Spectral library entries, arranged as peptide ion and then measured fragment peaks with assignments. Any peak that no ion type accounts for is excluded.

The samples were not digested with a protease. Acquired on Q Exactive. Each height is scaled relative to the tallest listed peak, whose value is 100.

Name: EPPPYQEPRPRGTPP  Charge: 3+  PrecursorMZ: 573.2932
- (199.108,10.6) "a2+"
- (209.092,39.5) "b2-H2O+"
- (213.123,10.0) "y2+"
- (227.102,3.3) "b2+"
- (233.128,1.6) "int(PY-CO)"
- (254.162,1.1) "int(PR)"
- (258.109,1.4) "int(QE)"
- (261.123,1.5) "int(PY)"
- (306.146,2.8) "b3-H2O+"
- (358.177,1.0) "int(PPY)"
- (389.181,1.3) "int(PYQ)"
- (439.255,23.5) "y8++"
- (465.577,3.9) "y12+++"
- (486.237,1.7) "int(PPYQ)"
- (497.929,17.3) "y13+++"
- (518.223,2.9) "int(PYQE)"
- (530.277,1.3) "y14+++"
- (567.805,4.9) "y10++"
- (587.282,2.0) "b10-H2O++"
- (615.277,8.6) "int(PPYQE)"
- (624.346,4.0) "y6+"
- (640.329,1.6) "y11-H2O++"
- (649.335,16.1) "y11++"
- (688.857,4.2) "y12-H2O++"
- (689.355,10.9) "y12-NH3++"
- (697.863,84.2) "y12++"
- (737.383,4.4) "y13-H2O++"
- (737.878,15.9) "y13-NH3++"
- (746.389,100.0) "y13++"
- (860.475,3.4) "y8-NH3+"
- (877.500,5.5) "y8+"
Chance of being right: 99%

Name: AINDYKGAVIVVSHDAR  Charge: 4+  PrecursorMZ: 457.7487
- (157.134,97.7) "a2+"
- (175.119,15.2) "y1+"
- (185.129,13.8) "b2+"
- (185.165,10.1) "int(VI-CO)"
- (187.108,2.3) "int(VS)"
- (213.160,5.8) "int(VI)"
- (225.098,9.2) "int(SH)"
- (228.134,11.3) "int(IN)"
- (230.077,15.0) "int(ND)"
- (246.156,76.7) "y2+"
- (249.625,14.3) "y4++"
- (253.094,3.4) "int(HD)"
- (292.166,2.2) "int(YK)"
- (293.140,17.3) "y5++"
- (340.126,2.8) "int(SHD)"
- (341.219,10.5) "int(GAVI)"
- (342.675,13.6) "y6++"
- (356.230,11.7) "int(KGAV)"
- (361.184,16.7) "y3+"
- (392.210,13.9) "y7++"
- (393.141,12.3) "int(NDY)"
- (420.224,2.8) "int(YKGA)"
- (448.753,2.8) "y8++"
- (481.218,2.7) "y4-NH3+"
- (498.242,21.3) "y4+"
- (562.315,5.8) "y11++"
- (567.265,2.6) "y5-H2O+"
- (585.275,100.0) "y5+"
- (626.363,10.9) "y12++"
- (684.343,94.2) "y6+"
- (762.377,8.3) "b7+"
- (783.411,51.6) "y7+"
- (878.483,2.8) "y8-H2O+"
- (896.495,18.1) "y8+"
- (1123.624,3.1) "y11+"
Chance of being right: 98%

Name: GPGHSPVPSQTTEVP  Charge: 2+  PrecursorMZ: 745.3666
- (185.093,17.4) "int(SP)"
- (197.129,3.9) "y2-H2O+"
- (203.102,3.9) "int(TT)"
- (215.139,24.9) "y2+"
- (231.097,16.9) "int(TE)"
- (295.141,17.7) "int(PSQ-H2O)"
- (313.151,20.0) "int(PSQ)"
- (330.165,4.9) "int(TEV)"
- (349.162,6.9) "b4+"
- (414.198,6.2) "int(PSQT)"
- (436.195,14.9) "b5+"
- (463.727,8.3) "b10-H2O++"
- (472.735,19.7) "b10++"
- (514.250,7.4) "b11-H2O++"
- (523.256,7.8) "b11++"
- (533.248,7.1) "b6+"
- (564.776,18.5) "b12-H2O++"
- (573.783,10.3) "b12++"
- (604.321,19.9) "a7+"
- (614.308,41.6) "b7-H2O+"
- (629.298,37.3) "b13-H2O++"
- (632.316,100.0) "b7+"
- (638.302,23.6) "b13++"
- (644.292,9.1) "int(PSQTTE)"
- (743.358,21.9) "y7-H2O+"
- (798.391,17.3) "b9-H2O+"
- (816.396,17.1) "b9+"
- (944.461,27.5) "b10+"
- (1045.510,10.0) "b11+"
- (1257.585,8.0) "b13-H2O+"
- (1275.595,32.4) "b13+"
- (1374.664,22.6) "b14+"
Chance of being right: 99%